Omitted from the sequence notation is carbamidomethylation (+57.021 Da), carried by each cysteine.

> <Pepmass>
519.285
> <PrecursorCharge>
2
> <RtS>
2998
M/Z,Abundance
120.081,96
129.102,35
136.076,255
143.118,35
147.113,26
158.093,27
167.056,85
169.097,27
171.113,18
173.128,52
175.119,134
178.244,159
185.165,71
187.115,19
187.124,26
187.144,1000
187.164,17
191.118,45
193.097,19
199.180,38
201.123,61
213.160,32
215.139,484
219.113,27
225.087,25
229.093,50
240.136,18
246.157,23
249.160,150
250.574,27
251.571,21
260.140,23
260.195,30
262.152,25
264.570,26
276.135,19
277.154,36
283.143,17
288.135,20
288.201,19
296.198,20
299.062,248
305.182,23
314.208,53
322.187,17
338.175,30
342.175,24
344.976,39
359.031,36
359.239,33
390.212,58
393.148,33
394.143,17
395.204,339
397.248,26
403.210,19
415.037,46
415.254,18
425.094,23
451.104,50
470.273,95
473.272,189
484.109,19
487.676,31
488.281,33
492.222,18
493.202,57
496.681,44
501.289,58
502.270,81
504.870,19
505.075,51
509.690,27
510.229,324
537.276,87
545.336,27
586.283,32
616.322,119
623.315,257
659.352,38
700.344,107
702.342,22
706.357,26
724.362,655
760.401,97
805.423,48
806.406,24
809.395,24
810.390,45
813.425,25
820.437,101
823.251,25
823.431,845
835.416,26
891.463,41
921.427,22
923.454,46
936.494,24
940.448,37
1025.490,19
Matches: {"TLVTLN[+0.9840]GYR": "tentative, 50%", "TLVTIN[+0.9840]GYR": "tentative, 50%"}
Explained peaks (top candidate):
m/z 187.14: a2
m/z 823.43: y7
m/z 724.36: y6
m/z 215.14: b2
m/z 395.20: y3
m/z 510.23: y4
m/z 623.32: y5
m/z 136.08: Imm-Y
m/z 175.12: y1
m/z 185.17: LV-CO internal
m/z 201.12: VT internal
m/z 493.20: y4-NH3
m/z 314.21: b3
m/z 173.13: VT-CO internal
m/z 805.42: y7-H2O
m/z 213.16: LV internal
m/z 158.09: y1-NH3
m/z 706.36: y6-H2O
m/z 397.25: b4-H2O
m/z 806.41: y7-NH3
m/z 296.20: b3-H2O
m/z 403.21: y7-H2O 2+
m/z 415.25: b4
m/z 492.22: y4-H2O

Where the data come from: The specimen is from Moorella thermoacetica ATCC 39073. Conditions of this sample: strain: ATCC 39073. The digesting enzyme was trypsin. Fragmentation: HCD; instrument: Orbitrap Fusion Lumos.